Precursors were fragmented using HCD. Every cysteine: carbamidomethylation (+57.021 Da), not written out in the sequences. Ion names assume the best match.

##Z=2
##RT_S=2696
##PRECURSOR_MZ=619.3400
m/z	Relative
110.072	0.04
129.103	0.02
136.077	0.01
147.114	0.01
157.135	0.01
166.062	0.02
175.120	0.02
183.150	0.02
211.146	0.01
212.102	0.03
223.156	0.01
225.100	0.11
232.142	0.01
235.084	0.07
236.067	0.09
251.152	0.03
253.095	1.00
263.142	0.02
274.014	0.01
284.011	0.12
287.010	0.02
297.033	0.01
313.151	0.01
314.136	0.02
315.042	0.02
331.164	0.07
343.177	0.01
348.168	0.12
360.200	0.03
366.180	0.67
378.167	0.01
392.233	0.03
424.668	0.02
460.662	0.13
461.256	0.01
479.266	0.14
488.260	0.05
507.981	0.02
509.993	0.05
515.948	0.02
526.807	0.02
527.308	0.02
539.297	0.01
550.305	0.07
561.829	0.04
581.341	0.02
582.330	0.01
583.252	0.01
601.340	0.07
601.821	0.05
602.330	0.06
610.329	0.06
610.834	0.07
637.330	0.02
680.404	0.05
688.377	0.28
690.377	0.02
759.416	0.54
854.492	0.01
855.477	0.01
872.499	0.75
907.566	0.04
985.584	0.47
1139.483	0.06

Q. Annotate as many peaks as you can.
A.
y1 +R: 175.120
y2 +G: 232.142
y3 +Q: 360.200
y4 +Q: 488.260
y5 +L: 601.340
y6 +S: 688.377
y7 +A: 759.416
y8 +L: 872.499
y9 +L: 985.584
y10^2+ +H: 561.829
b2 +DH: 253.095
b3 +L: 366.180
b4 +L: 479.266
b5 +A: 550.305
b6 +S: 637.330
y3-NH3: 343.177
y8-H2O: 854.492
y8-NH3: 855.477
b2-H2O: 235.084
b3-H2O: 348.168
b4-H2O: 461.256
a2: 225.100
prec-H2O^2+: 610.329
prec-NH3^2+: 610.834
int. HL-CO: 223.156
int. HL: 251.152
immonium H: 110.072

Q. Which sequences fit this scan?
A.
1) DHLLASLQQGR (prob. 99%)

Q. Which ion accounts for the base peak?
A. The peak at m/z 253.095 belongs to b2, i.e. the first 2 residues (DH), charge 1+.

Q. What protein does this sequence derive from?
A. NBAS subunit of NRZ tethering complex (NBAS, A2RRP1), residues 2314 to 2324.